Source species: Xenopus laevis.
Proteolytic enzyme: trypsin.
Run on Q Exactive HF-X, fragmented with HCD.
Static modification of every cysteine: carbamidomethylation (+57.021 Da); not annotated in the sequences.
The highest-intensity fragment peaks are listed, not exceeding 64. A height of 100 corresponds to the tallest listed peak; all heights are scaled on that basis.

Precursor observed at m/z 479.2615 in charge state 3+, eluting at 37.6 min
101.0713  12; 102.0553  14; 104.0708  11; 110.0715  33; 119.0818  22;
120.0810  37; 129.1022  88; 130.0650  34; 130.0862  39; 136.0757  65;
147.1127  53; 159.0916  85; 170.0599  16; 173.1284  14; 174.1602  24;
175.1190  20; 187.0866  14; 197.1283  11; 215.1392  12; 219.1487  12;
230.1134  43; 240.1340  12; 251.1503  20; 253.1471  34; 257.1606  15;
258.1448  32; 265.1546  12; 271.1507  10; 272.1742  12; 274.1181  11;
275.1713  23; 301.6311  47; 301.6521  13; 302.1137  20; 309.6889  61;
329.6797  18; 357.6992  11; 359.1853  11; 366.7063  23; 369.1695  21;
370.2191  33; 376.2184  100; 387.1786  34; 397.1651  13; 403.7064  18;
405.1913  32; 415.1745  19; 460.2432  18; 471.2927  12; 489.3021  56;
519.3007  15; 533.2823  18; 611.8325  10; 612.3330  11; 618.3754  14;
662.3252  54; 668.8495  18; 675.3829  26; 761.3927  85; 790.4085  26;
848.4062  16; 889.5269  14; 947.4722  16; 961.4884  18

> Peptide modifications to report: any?
None.

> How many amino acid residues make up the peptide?
Peptide length = 11 residues.

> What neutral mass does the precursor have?
By the relation M = (m/z − 1.00728) × 3, M is 1434.763 Da.

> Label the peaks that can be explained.
y1 at 147.11; y2 at 275.17; y3 at 376.22; y4 at 489.30; y5 at 675.38; y6 at 790.41; y9²⁺ at 611.83; y10²⁺ at 668.85; b3 at 370.22; b4 at 533.28; b6 at 761.39; b7 at 947.47; y1-H2O at 129.10; y1-NH3 at 130.09; y2-H2O at 257.16; y2-NH3 at 258.14; y4-H2O at 471.29; y5-NH3²⁺ at 329.68; int IT-H2O at 197.13; int IT at 215.14; int TQ at 230.11; int NR at 271.15; int DW-CO at 274.12; int DW at 302.11; immonium Q at 101.07; immonium Y at 136.08; immonium W at 159.09; y9²⁺ iso1 at 612.33

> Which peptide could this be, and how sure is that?
VNRYLDWITQK
Estimated probability: 99%

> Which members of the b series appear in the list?
b3, b4, b6 and b7.

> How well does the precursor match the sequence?
The theoretical value, m/z 479.2613, yields a relative error of +0.5 ppm.